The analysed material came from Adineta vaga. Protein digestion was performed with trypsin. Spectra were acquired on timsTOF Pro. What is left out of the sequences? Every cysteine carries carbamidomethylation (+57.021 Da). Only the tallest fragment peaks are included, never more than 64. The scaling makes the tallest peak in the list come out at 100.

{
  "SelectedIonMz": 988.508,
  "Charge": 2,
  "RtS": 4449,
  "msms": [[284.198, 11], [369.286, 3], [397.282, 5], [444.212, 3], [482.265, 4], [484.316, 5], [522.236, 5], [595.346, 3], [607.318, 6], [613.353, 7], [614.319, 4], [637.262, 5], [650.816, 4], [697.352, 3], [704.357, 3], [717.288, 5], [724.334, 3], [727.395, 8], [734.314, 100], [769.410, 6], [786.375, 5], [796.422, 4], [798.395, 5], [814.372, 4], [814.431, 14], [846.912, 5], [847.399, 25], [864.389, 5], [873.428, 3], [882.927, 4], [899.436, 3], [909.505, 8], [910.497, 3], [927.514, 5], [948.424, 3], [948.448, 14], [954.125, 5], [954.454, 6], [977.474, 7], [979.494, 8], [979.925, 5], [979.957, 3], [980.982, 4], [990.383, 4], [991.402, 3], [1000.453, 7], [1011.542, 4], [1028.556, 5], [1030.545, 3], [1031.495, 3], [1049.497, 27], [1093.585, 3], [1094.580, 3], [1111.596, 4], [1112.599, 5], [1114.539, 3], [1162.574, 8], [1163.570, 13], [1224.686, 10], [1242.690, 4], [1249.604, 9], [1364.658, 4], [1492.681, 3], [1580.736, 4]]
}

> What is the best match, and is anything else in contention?
VLALSENSLTTLPDTMDR, confident, 99%

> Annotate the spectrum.
b3 284.198
a4 369.286
b4 397.282
int(LSEN) 444.212
b5 484.316
y4 522.236
b6-H2O 595.346
b6 613.353
y5 637.262
y6-NH3 717.288
b7 727.395
y6 734.314
b8-H2O 796.422
b8 814.431
y15^2+ 846.912
y7 847.399
y16-H2O^2+ 873.428
b9-H2O 909.505
b9-NH3 910.497
b9 927.514
y8 948.448
precursor-H2O^2+ 979.494
b10-NH3 1011.542
b10 1028.556
y9-H2O 1031.495
y9 1049.497
b11-H2O 1111.596
b11-NH3 1112.599
y10 1162.574
b12-H2O 1224.686
b12 1242.690
y11 1249.604
y13 1492.681

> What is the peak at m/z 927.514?
The signal at m/z 927.514 is annotated b9: the first 9 residues (VLALSENSL), charge 1+.

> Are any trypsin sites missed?
None present.

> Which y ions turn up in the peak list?
y4, y5, y6, y7, y8, y9, y10, y11, y13 and y15.